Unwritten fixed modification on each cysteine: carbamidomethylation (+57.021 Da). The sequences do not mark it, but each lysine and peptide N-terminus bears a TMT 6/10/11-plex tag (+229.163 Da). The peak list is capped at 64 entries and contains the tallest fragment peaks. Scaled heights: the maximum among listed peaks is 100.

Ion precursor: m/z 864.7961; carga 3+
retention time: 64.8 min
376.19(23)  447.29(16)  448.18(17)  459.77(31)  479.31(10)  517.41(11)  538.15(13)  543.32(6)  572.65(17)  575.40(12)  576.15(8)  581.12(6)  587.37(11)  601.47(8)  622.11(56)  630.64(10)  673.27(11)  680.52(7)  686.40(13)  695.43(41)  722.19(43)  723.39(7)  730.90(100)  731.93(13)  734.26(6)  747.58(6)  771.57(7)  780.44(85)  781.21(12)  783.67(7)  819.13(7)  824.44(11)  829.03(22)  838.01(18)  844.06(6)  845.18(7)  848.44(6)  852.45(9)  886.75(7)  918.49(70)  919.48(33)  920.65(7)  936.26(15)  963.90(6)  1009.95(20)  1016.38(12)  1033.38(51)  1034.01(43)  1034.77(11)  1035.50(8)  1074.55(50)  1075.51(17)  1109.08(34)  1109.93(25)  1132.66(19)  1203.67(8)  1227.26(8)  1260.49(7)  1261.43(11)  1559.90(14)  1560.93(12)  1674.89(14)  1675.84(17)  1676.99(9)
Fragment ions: y1 +K = 376.19; y2 +A = 447.29; y3 +Q = 575.40; y7 = 1033.38; y8 +V = 1132.66; y9 +A = 1203.67; b2 +AM[+15.9949] = 448.18; b4 +PQ = 673.27; b9 = 1074.55; b10 2+ +S = 581.12; b11 +V = 1260.49; b11 2+ = 630.64; b12 2+ +E = 695.43; b13 2+ +A = 730.90; b14 +V = 1559.90; b14 2+ = 780.44; b16 2+ +DP = 886.75; b17 2+ +V = 936.26; b18 2+ +F = 1009.95; b20 2+ +QA = 1109.08; b11-H2O 2+ = 622.11; b12-H2O 2+ = 686.40; b14-H2O 2+ = 771.57; y6 2+ or b7 2+ = 459.77; y7 2+ or a3 = 517.41; y4 or b13-H2O 2+ = 722.19; b15-H2O 2+ or y14-H2O 2+ = 829.03; y14 2+ or b15 2+ = 838.01; y6 or b7 = 918.49; y14 or b15 = 1674.89; b9 iso1 = 1075.51; b14 iso1 = 1560.93
Best candidate: AM[+15.9949]PQSGTGVSVEAVDPVFQAK - confident, 99%
Molecular formula: C108[13C]8H188N26[15N]2O36S; Calculated monoisotopic mass: 2591.3671 Da; Precursor error: -0.2 ppm; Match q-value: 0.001; Cleavage: one end was not made by the enzyme; Order not fixed by the main ion series: A1-M2, P3-Q4, S5-V9, D15-P16

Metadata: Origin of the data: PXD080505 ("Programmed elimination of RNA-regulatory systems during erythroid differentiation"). The study's record names Homo sapiens and Mus musculus. Experimental condition: material: sorted blood reticulocytes; method: TMT multiplexed, SPS-MS3 with FAIMS; fraction: BPRP fraction 05. The sample was digested using trypsin. Fragmented using CID. Low-resolution MS/MS; allow 0.5 m/z on fragment masses.